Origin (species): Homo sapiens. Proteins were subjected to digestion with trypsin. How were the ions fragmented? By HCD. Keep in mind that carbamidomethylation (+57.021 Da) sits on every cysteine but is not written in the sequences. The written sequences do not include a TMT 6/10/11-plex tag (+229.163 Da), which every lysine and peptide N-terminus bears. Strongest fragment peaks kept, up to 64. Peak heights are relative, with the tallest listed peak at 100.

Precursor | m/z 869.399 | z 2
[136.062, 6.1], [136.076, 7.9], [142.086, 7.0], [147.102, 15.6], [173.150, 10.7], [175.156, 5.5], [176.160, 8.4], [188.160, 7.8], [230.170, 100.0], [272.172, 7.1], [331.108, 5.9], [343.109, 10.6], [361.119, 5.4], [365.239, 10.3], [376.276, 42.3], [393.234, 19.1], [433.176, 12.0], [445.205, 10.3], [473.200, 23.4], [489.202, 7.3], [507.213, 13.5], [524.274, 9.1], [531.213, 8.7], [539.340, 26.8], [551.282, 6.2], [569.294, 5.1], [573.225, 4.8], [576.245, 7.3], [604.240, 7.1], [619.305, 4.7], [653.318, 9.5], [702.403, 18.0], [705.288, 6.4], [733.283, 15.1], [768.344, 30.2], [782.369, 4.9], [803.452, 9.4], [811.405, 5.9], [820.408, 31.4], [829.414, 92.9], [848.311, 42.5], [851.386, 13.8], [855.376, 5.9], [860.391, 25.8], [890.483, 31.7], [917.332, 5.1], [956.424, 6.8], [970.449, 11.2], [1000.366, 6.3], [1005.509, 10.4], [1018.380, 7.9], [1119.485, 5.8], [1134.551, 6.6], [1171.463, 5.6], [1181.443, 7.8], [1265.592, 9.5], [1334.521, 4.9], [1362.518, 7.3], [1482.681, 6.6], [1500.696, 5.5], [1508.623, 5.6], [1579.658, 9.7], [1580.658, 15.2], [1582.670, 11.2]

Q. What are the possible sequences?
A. Y(ph)MEDSTYYK
Certainty: 99%
Other candidates: nothing close

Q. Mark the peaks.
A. [(376.276, "y1"), (539.340, "y2"), (702.403, "y3"), (803.452, "y4"), (890.483, "y5"), (1005.509, "y6"), (1134.551, "y7"), (1265.592, "y8"), (473.200, "b1"), (604.240, "b2"), (733.283, "b3"), (848.311, "b4"), (1362.518, "b8"), (917.332, "b5-H2O"), (1018.380, "b6-H2O"), (1181.443, "b7-H2O"), (445.205, "a1"), (576.245, "a2"), (705.288, "a3"), (1334.521, "a8"), (820.408, "parent-H3PO4++"), (860.391, "parent-H2O++"), (136.076, "imm(Y)"), (230.170, "cleaved tag")]